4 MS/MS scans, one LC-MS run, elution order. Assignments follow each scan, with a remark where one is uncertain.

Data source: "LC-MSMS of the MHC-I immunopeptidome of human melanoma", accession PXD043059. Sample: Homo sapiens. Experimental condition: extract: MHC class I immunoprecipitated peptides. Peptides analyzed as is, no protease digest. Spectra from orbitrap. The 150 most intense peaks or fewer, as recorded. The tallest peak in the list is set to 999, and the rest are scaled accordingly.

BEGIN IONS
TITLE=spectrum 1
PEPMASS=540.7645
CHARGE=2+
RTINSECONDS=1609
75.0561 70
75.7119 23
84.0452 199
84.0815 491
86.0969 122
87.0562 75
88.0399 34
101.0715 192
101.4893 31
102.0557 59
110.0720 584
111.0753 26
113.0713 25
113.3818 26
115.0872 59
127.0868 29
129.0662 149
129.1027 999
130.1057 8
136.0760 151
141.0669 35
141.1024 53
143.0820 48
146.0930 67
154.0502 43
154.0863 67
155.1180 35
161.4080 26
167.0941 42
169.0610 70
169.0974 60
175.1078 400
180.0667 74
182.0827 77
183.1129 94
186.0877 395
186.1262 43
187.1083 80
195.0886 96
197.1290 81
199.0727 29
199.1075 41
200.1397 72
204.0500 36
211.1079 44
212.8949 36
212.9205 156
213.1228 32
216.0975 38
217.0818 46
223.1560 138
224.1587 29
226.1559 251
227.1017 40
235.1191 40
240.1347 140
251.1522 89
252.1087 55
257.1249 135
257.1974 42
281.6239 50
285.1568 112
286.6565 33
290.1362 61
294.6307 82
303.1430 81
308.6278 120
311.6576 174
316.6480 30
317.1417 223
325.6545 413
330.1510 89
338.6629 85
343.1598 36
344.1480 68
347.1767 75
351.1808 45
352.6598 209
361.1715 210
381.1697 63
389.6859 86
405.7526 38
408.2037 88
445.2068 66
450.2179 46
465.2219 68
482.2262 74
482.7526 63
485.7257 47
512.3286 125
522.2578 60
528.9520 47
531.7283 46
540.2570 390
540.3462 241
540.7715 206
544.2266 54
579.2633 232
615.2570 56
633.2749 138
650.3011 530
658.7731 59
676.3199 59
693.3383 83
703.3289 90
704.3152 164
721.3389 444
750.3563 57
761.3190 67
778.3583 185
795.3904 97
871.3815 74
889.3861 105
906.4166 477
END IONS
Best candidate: GHGVNNAAGQVG
Match confidence: 0.98
Measured neutral mass: 1079.514 Da
Annotation: imm(Q-NH3) = 84.0452 | imm(N) = 87.0562 | imm(Q) = 101.0715 | imm(H) = 110.0720 | imm(H) M+1 = 111.0753 | internal AA-CO = 115.0872 | internal AG = 129.0662 | internal AA = 143.0820 | a2 = 167.0941 | y2 = 175.1078 | internal NA = 186.0877 | b2 = 195.0886 | b3 = 252.1087 | internal NAA = 257.1249 | b6-NH3++ = 281.6239 | y3-H2O = 285.1568 | b6++ = 290.1362 | b7-H2O++ = 316.6480 | b7-NH3++ = 317.1417 | b7++ = 325.6545 | y4-NH3 = 343.1598 | b4 = 351.1808 | b8-NH3++ = 352.6598 | b8++ = 361.1715 | b9-NH3++ = 381.1697 | b9++ = 389.6859 | b5 = 465.2219 | b6 = 579.2633 | b7-NH3 = 633.2749 | b7 = 650.3011 | b8-H2O = 703.3289 | b8-NH3 = 704.3152 | b8 = 721.3389 | b9 = 778.3583 | b10-NH3 = 889.3861 | b10 = 906.4166

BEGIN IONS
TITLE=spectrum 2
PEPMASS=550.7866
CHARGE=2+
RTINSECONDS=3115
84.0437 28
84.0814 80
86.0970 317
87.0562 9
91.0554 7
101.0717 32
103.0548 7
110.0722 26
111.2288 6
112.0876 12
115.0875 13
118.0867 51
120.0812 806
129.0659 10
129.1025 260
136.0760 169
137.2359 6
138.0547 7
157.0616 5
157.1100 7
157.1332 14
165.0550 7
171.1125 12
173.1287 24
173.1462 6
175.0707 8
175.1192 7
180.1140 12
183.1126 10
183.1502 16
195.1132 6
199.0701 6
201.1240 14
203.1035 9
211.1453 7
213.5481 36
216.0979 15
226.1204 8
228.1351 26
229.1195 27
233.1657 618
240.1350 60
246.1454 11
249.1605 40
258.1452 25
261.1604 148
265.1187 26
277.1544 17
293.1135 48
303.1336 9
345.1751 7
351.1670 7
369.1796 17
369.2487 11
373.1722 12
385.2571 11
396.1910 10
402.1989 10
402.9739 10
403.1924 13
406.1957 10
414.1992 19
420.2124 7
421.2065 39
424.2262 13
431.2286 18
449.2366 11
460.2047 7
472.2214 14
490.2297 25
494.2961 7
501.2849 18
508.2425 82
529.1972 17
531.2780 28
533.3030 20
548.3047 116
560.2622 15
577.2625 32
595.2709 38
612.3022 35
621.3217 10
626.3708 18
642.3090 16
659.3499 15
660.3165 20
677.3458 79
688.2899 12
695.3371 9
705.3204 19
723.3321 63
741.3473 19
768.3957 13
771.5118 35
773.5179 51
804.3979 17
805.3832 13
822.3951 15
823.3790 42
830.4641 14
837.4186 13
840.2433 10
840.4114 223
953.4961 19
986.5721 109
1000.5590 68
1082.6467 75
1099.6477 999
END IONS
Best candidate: FLYSELSNK
Match confidence: 0.30
Measured neutral mass: 1099.559 Da
Annotation: imm(E-H2O) = 84.0437 | imm(K-NH3) = 84.0814 | imm(L/I) = 86.0970 | imm(N) = 87.0562 | imm(F) = 120.0812 | y1-H2O = 129.1025 | imm(Y) = 136.0760 | internal LS-CO = 173.1287 | internal LS-H2O = 183.1126 | internal LS = 201.1240 | a2 = 233.1657 | internal LY-CO = 249.1605 | b2 = 261.1604 | internal LY = 277.1544 | b3 = 424.2262 | y6-H2O = 659.3499 | y6-NH3 = 660.3165 | y6 = 677.3458 | b7-H2O = 822.3951 | y7-NH3 = 823.3790 | b7 = 840.4114 | y8 = 953.4961

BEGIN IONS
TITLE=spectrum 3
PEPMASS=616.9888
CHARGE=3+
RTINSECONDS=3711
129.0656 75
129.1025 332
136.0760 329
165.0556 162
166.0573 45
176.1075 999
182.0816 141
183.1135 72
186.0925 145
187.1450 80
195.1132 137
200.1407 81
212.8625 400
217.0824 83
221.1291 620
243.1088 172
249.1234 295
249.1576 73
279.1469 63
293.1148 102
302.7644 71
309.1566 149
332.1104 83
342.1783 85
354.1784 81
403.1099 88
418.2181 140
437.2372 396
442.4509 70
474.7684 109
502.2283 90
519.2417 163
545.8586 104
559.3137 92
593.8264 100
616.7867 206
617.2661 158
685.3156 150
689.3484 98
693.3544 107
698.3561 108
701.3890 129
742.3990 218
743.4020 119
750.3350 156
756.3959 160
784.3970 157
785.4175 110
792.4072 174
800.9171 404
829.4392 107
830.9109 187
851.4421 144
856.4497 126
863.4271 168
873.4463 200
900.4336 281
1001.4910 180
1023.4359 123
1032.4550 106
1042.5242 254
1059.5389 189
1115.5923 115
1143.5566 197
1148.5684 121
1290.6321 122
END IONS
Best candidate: FTDTERLIGDAAKNQVA
Match confidence: 0.99
Measured neutral mass: 1847.945 Da
Annotation: a2 = 221.1291 | b2 = 249.1234 | internal NQV = 342.1783 | internal DTER = 502.2283 | y5 = 559.3137 | y7 = 701.3890 | b6 = 750.3350 | y15-NH3++ = 792.4072 | y15++ = 800.9171 | b15++ = 830.9109 | y16++ = 851.4421 | b7 = 863.4271 | y9 = 873.4463 | b10 = 1148.5684 | b12 = 1290.6321

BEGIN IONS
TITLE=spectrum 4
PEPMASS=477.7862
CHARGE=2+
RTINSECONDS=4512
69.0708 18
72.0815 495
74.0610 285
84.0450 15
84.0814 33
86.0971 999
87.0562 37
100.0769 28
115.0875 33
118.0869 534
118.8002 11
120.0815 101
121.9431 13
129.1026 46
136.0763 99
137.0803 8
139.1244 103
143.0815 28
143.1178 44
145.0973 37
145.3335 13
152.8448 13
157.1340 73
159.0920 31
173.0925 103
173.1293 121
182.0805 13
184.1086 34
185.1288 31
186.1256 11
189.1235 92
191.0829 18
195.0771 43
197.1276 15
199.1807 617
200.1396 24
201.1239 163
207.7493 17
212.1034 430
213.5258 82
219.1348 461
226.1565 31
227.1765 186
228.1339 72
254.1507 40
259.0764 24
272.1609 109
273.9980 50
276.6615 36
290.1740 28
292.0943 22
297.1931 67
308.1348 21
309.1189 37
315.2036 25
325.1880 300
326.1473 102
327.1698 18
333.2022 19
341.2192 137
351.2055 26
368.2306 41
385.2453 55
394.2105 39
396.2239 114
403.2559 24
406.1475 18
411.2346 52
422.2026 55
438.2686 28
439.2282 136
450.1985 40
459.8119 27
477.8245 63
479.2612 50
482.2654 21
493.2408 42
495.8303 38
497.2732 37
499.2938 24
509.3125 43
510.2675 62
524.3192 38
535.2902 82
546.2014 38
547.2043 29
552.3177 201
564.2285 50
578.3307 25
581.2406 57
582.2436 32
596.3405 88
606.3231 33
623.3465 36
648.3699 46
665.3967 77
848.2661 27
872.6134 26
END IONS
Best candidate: LINPNIATV
Match confidence: 0.98
Measured neutral mass: 953.558 Da
Annotation: imm(V) = 72.0815 | imm(T) = 74.0610 | imm(L/I) = 86.0971 | imm(N) = 87.0562 | y1-H2O = 100.0769 | y1 = 118.0869 | internal AT-CO = 145.0973 | internal IA-CO = 157.1340 | internal AT = 173.0925 | internal NP-CO = 184.1086 | internal IA = 185.1288 | a2 = 199.1807 | internal IN-CO = 200.1396 | y2-H2O = 201.1239 | internal NP = 212.1034 | y2 = 219.1348 | b2 = 227.1765 | internal IN = 228.1339 | y3-H2O = 272.1609 | y3 = 290.1740 | internal INP = 325.1880 | internal NPN = 326.1473 | b3 = 341.2192 | y4-H2O = 385.2453 | internal PNIA = 396.2239 | y4 = 403.2559 | b4 = 438.2686 | internal INPN = 439.2282 | internal PNIAT = 497.2732 | y5-H2O = 499.2938 | a5 = 524.3192 | b5-NH3 = 535.2902 | b5 = 552.3177 | y6-H2O = 596.3405 | b6-NH3 = 648.3699 | b6 = 665.3967